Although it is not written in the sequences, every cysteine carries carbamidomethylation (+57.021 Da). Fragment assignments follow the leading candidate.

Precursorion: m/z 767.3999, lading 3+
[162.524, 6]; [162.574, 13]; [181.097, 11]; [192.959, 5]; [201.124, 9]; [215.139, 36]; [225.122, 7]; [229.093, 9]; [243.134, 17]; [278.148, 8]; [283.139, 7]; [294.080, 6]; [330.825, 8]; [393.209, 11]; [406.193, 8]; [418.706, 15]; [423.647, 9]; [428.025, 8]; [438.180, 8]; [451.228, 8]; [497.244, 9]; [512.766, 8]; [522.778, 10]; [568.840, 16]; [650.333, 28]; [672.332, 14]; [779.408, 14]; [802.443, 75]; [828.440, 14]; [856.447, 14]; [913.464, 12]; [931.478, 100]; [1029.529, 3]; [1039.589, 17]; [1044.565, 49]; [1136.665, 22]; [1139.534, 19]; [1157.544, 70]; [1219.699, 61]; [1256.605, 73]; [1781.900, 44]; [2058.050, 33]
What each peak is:
y7 802.443
y8 +E 931.478
y9 +I 1044.565
y9++ 522.778
y14++ 779.408
y16 +SH 1781.900
y18 +YL 2058.050
y18++ 1029.529
b2 +EL 243.134
b3 +Y 406.193
b10 1157.544
b11 +V 1256.605
y7-NH3++ 393.209
y8-H2O 913.464
b2-H2O 225.122
b10-H2O 1139.534
a2 215.139
int. LS 201.124
int. NN 229.093
Interpretation: ELYLSHN(deam)GIEVIEGLENNKK
Certainty: 0.85
PTMs: deamidation on N7 | Elemental formula: C101H162N26O35 | Mass error: +3.6 ppm | Bond coverage: 8 of 19 | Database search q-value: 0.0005

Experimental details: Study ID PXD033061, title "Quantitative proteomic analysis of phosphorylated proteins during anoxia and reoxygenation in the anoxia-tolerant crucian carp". Material from Carassius carassius was analysed. Brain tissue lysed, acetone-precipitated, reduced, alkylated and trypsin-digested; phosphopeptides enriched on TiO2; nano-LC C18 50 cm, 180 min gradient; Q Exactive data-dependent top-10 HCD, label-free quantitation. Sample details: material: brain; extract: phosphopeptides (TiO2 enrichment). The proteins underwent trypsin digestion. Run on Q Exactive.